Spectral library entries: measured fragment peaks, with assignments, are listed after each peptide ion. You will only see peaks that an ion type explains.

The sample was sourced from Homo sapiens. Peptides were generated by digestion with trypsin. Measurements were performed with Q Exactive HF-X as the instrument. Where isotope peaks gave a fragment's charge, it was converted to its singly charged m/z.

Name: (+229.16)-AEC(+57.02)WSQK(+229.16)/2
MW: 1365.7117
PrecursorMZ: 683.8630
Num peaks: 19
133.043 50 Imm-C(cam)
230.171 999 intact tag
273.213 133 a1
301.208 183 b1
376.277 205 y1
402.256 67 a2
430.251 172 b2
504.335 89 y2
562.287 83 a3
590.282 151 b3
591.368 146 y3
748.366 84 a4
776.361 77 b4
777.449 65 y4
863.394 75 b5
937.478 70 y5
991.449 59 b6
1066.521 71 y6
1366.718 957 p
Posterior probability: 99%

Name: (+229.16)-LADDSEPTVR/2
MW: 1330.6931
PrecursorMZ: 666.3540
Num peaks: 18
102.055 170 Imm-E
158.093 87 y1-NH3
175.119 643 y1
230.171 999 intact tag
257.162 74 y2-NH3
315.260 142 a1
343.253 193 b1
414.292 68 b2
455.262 164 y4-NH3
472.289 494 y4
529.320 167 b3
688.364 277 y6
731.381 62 b5
803.392 158 y7
832.428 124 a6
860.423 272 b6
989.456 98 y9
1331.706 798 p
Posterior probability: 99%

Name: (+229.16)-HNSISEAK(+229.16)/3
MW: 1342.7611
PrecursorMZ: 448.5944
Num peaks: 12
110.072 418 Imm-H
230.171 999 intact tag
241.140 364 b2^2
275.652 359 b3-H2O^2
284.656 445 b3^2
367.230 338 b1
376.277 484 y1
481.274 194 b2
550.295 141 b3-H2O
568.307 304 b3
576.359 101 y3
663.388 277 y4
Posterior probability: 99%